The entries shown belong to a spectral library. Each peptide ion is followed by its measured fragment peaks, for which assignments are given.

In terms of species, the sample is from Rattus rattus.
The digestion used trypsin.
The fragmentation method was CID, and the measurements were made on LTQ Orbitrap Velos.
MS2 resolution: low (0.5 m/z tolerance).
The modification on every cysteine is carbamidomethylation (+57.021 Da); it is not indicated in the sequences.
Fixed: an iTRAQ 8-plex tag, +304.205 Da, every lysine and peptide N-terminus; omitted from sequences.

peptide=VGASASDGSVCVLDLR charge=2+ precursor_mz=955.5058
288.30 324 y2
376.42 82 a1
403.37 54 y3
404.37 390 b1
461.38 136 b2
517.29 70
532.37 117 b3
555.53 50
601.46 57 b4-H2O
619.44 83 b4
672.51 75 b5-H2O
690.48 75 b5
720.36 61
775.54 114 y6
777.57 76 b6
778.93 105
779.68 56
822.63 50
824.64 75
874.62 99 y7
879.89 51
880.78 52
892.60 667 b7
893.59 232 b7 iso1
908.38 77
909.19 75
910.32 57
912.07 71
1009.72 116
1010.62 57
1018.62 999 y9
1019.64 431 y9 iso1
1020.64 88
1036.61 53 b9
1042.40 74
1073.84 63
1087.26 113
1088.30 51
1091.37 52
1117.65 68 b10-H2O
1123.87 66
1133.68 104 y10
1134.62 63 y10 iso1
1135.67 85 b10
1160.86 69
1220.66 187 y11
1221.63 115 y11 iso1
1291.60 121 y12
1292.72 84 y12 iso1
1378.65 216 y13
1379.67 131 y13 iso1
1449.76 79 y14
1450.71 72 y14 iso1
1506.72 628 y15
1507.72 488 y15 iso1
1508.72 153
1605.78 471
1606.75 369
1607.74 115
1622.77 469 b14
1623.78 431 b14 iso1
1624.78 137
1691.78 67
1692.77 72
Match probability: 0.90